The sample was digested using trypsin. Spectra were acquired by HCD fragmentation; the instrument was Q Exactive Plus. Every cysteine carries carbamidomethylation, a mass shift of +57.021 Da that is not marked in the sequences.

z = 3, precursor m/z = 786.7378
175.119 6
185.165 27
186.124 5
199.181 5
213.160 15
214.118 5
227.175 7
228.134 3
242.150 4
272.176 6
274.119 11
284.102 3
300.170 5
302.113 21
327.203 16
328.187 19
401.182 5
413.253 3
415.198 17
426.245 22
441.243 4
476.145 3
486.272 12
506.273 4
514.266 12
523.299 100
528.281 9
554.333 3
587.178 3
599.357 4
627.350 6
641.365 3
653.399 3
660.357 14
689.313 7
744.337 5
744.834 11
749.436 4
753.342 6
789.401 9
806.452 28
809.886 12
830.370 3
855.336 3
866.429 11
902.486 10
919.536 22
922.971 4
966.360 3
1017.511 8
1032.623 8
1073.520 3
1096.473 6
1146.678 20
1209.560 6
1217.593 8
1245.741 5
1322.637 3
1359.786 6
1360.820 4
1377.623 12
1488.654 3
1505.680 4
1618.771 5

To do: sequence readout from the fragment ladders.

Neutral mass 2357.192 Da (precursor m/z 786.7378, 3+).

y-ion series, C-terminus onward, starting at 19.018 (water plus a proton):
y1 175.119: +156.101 = R
y(n) 426.245: +251.126 = an unassigned stretch
y(n) 523.299: +97.054 = P
y(n) 660.357: +137.058 = H
y(n) 789.401: +129.044 = E
y(n) 902.486: +113.085 = L/I
y(n) 1017.511: +115.025 = D
y(n) 1217.593: +200.082 = maybe A + E; order not shown
y(n) 1377.623: +160.030 = C(+57.02)
y(n) 1505.680: +128.057 = Q
y(n) 1618.771: +113.091 = L/I
What is left from the last y ion to MH+: 739.43 = an unassigned stretch

b series, N-terminal end first, starting from the mass of a proton (1.007):
b2 213.160: +212.153 = maybe L/I + V; order not shown
b3 328.187: +115.027 = D
b4 514.266: +186.079 = W
b5 627.350: +113.084 = L/I

Between the cleavages of b 627.350 and y 1618.771, by the precursor mass: 113.09 = L/I

Result: {212.153}DWLLLQC{200.082}DLEHP{251.126}R, incomplete where a mass is shown. L = Leu or Ile.

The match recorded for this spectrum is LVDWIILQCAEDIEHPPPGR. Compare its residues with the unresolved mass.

Gap 212.153 -> LV (212.152)
Gap 200.082 -> AE (200.080)
Gap 251.126 -> PPG (251.127)
Calculated mass 2357.184 Da; observed 2357.192 Da.

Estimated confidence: high
Fragment ions: 175.119 [y1], 185.165 [a2], 199.181 [int. II-CO], 213.160 [b2], 227.175 [int. II], 242.150 [int. LQ], 272.176 [int. WI-CO], 274.119 [int. DW-CO], 300.170 [int. WI], 302.113 [int. DW], 328.187 [b3], 401.182 [int. VDW], 413.253 [int. WII], 415.198 [int. DWI], 426.245 [y4], 476.145 [int. CAED], 486.272 [a4], 506.273 [y5-NH3], 514.266 [b4], 523.299 [y5], 528.281 [int. DWII], 599.357 [a5], 627.350 [b5], 660.357 [y6], 689.313 [y12 2+], 744.337 [y13-H2O 2+], 744.834 [y13-NH3 2+], 753.342 [y13 2+], 789.401 [y7], 809.886 [y14 2+], 866.429 [y15 2+], 902.486 [y8], 922.971 [y16 2+], 1017.511 [y9], 1073.520 [y18 2+], 1217.593 [y11], 1377.623 [y12], 1488.654 [y13-NH3], 1505.680 [y13], 1618.771 [y14]